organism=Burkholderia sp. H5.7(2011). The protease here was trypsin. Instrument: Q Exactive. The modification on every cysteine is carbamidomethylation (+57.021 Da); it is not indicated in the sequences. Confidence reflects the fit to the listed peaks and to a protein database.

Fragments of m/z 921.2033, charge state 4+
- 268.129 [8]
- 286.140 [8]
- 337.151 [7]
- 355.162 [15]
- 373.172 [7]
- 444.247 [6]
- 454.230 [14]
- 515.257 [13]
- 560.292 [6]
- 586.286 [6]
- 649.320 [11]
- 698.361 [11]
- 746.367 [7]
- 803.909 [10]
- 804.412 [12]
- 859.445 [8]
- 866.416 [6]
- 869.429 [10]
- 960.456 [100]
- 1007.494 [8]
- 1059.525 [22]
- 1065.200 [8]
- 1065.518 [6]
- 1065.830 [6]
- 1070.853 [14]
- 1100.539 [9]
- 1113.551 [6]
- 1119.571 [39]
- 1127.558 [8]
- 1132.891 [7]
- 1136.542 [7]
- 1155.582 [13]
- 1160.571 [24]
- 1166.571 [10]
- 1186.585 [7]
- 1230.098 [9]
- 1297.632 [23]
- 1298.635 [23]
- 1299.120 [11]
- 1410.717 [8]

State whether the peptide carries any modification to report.
Nope.

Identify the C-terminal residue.
R, arginine.

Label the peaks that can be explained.
- y(5), 515.257
- y(9), 960.456
- y(10), 1059.525
- y(11), 1160.571
- y(12), 1297.632
- y(12)++, 649.320
- y(13), 1410.717
- y(16)++, 869.429
- y(18)++, 1007.494
- y(19)++, 1100.539
- y(21)++, 1186.585
- y(22)++, 1230.098
- y(23)++, 1298.635
- y(29)+++, 1070.853
- y(31)+++, 1132.891
- y(32)+++, 1166.571
- b(3), 286.140
- b(4), 373.172
- b(6), 586.286
- b(21)++, 1136.542
- y(15)-NH3++, 803.909
- b(3)-H2O, 268.129
- b(4)-H2O, 355.162
- b(5)-H2O, 454.230
- y(15)-NH3++ isotope, 804.412

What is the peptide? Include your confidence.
{"SPTSVNSLATQHSTAWFENNVIHTVPANYPGEGR": "confident, 99%"}

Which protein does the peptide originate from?
Polyhydroxyalkanoate depolymerase, intracellular family protein (phaZ, A0AA88Z7B6, Burkholderia cepacia), residues 219 to 252; it is shared, with other genes numbering 6.

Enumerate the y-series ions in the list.
y5, y9, y10, y11, y12, y13, y16, y18, y19, y21, y22, y23, y29, y31 and y32.

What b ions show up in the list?
b3, b4, b6 and b21.